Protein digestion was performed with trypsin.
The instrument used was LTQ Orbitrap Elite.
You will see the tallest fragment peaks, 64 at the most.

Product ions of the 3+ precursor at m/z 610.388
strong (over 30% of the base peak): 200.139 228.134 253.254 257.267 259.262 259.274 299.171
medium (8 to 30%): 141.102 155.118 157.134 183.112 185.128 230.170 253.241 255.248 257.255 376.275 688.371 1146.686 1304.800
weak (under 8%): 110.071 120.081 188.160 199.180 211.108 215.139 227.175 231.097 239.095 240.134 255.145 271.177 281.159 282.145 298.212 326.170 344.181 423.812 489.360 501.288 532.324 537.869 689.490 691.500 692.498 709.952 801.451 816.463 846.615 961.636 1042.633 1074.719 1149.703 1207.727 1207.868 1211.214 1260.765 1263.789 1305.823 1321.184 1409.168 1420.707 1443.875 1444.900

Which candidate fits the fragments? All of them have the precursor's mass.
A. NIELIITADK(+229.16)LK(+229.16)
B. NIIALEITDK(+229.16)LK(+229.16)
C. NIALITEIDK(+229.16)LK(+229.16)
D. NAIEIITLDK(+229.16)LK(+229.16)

Option C. b and y ions that find a matching peak: 6 for A, 7 for B, 10 for C and 8 for D.

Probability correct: 99%
Annotation:
| m/z | ion |
|---|---|
| 200.139 | a2 |
| 211.108 | b2-17 |
| 228.134 | b2 |
| 230.170 | tag ion |
| 271.177 | a3 |
| 281.159 | b3-18 |
| 282.145 | b3-17 |
| 298.212 | internal-IAL |
| 299.171 | b3 |
| 326.170 | internal-ITE-18 |
| 344.181 | internal-ITE |
| 376.275 | y1 |
| 423.812 | y3^2+ |
| 489.360 | y2 |
| 537.869 | y5^2+ |
| 846.615 | y3 |
| 961.636 | y4 |
| 1074.719 | y5 |
| 1304.800 | y7 |